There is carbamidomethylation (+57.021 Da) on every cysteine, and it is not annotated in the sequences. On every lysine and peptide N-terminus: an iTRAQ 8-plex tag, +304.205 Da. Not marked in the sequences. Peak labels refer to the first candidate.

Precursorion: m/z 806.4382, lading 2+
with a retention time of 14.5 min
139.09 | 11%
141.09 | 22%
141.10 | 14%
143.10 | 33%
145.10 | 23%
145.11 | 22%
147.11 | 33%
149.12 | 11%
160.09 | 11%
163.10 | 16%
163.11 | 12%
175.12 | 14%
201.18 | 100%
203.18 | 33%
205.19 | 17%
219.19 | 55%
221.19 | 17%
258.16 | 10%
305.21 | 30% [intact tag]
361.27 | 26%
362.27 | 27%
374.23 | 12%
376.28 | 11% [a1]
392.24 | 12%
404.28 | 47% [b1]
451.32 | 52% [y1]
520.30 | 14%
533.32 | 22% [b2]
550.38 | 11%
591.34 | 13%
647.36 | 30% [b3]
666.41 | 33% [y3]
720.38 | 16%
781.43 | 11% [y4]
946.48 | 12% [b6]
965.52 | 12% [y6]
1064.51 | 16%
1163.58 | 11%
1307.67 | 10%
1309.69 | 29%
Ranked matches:
* VENPSN[Deamidated]SQK, 99%
Elemental formula: C54[13C]14H114N18[15N]2O24; Bond coverage: 6 of 8; Protein match: Peptidase M61 (MAE_39100, B0JQ08); Residues: 544-552; Species: Microcystis aeruginosa; Order not shown by the fragments: P4-S5, S7-Q8

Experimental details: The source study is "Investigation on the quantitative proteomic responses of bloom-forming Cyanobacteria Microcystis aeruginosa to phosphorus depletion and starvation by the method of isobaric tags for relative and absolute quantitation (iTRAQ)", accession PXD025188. Sample organism: Microcystis aeruginosa. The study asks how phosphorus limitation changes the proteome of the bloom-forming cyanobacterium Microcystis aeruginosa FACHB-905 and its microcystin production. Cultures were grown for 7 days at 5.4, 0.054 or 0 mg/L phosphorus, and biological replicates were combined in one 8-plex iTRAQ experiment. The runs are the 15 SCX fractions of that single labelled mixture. Recorded for this sample: strain: FACHB-905; material: cells; medium: BG-11 with varied phosphorus; time: 7 days; mixed conditions: phosphorus 5.4 mg/L (2 replicates), 0.054 mg/L (3 replicates), 0 mg/L (3 replicates); fraction: SCX fraction 7. The digest was prepared with trypsin. Acquisition: HCD on Q Exactive HF.